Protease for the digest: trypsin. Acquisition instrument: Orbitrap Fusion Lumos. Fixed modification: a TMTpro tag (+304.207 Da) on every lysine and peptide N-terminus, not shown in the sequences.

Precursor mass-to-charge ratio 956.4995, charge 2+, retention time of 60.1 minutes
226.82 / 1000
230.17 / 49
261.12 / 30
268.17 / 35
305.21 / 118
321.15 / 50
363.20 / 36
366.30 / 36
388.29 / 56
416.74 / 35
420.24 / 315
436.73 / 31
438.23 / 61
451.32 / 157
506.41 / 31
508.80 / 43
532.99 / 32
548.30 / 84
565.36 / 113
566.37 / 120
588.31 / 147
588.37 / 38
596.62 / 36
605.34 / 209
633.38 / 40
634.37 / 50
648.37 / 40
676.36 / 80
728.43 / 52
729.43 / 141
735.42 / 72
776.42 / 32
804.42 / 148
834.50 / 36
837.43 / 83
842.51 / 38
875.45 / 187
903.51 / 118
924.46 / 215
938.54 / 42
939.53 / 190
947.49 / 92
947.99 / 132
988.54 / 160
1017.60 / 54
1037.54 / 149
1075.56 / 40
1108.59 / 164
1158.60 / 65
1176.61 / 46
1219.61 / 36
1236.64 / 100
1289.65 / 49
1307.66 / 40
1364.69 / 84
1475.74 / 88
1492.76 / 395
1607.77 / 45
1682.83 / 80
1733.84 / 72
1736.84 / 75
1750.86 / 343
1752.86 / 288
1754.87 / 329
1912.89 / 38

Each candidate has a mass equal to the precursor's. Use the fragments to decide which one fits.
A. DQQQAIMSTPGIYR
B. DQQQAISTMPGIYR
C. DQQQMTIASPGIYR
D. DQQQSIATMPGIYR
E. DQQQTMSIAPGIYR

Candidate B. b and y ions matched in the spectrum: 14 for A, 17 for B, 10 for C, 13 for D and 10 for E.

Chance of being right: 0.99
Annotation: 268.17 -> internal PGI, 305.21 -> intact tag, 321.15 -> y2-17, 420.24 -> b1, 548.30 -> b2, 588.31 -> y5-17, 605.34 -> y5, 648.37 -> a3, 676.36 -> b3, 776.42 -> a4, 804.42 -> b4, 837.43 -> y7, 875.45 -> b5, 924.46 -> y8, 947.49 -> precursor-18^2, 947.99 -> precursor-17^2, 988.54 -> b6, 1037.54 -> y9, 1075.56 -> b7, 1108.59 -> y10, 1158.60 -> b8-18, 1176.61 -> b8, 1219.61 -> y11-17, 1236.64 -> y11, 1289.65 -> b9-18, 1307.66 -> b9, 1364.69 -> y12, 1475.74 -> y13-17, 1492.76 -> y13